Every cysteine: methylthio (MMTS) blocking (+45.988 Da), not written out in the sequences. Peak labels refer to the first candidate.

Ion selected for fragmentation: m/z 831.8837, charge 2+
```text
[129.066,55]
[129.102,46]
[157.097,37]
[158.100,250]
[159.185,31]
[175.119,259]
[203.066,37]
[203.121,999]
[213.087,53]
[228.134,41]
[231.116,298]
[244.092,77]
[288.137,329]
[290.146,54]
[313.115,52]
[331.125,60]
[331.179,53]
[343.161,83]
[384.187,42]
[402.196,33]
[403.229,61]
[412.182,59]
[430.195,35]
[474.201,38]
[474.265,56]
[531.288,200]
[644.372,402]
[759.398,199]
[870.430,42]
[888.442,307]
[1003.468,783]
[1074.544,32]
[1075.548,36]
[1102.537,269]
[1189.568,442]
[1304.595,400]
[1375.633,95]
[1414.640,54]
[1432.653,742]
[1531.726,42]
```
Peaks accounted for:
m/z 175.12: y1
m/z 290.15: y2
m/z 403.23: y3
m/z 474.27: y4
m/z 531.29: y5
m/z 644.37: y6
m/z 759.40: y7
m/z 888.44: y8
m/z 1003.47: y9
m/z 1102.54: y10
m/z 1189.57: y11
m/z 1304.60: y12
m/z 1375.63: y13
m/z 1432.65: y14
m/z 1531.73: y15
m/z 231.12: b2
m/z 288.14: b3
m/z 474.20: b5
m/z 870.43: y8-H2O
m/z 1414.64: y14-H2O
m/z 203.12: a2
m/z 129.07: GA internal
m/z 129.10: VG-CO internal
m/z 157.10: VG internal
m/z 203.07: DS internal
m/z 228.13: VGA internal
m/z 244.09: GAD internal
m/z 331.13: GADS internal
m/z 343.16: VGAD internal
Putative IDs:
1. MVGADSVDEDLGALDR [high, 99%]
PTMs: none
Calculated mass: 1661.7567 Da
Intensity explained: 91%
Order not fixed by the main ion series: none

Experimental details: This sample is of Marchantia polymorpha origin. Protein cleavage by trypsin. The spectra come from Orbitrap Exploris 480, and fragmentation was by HCD.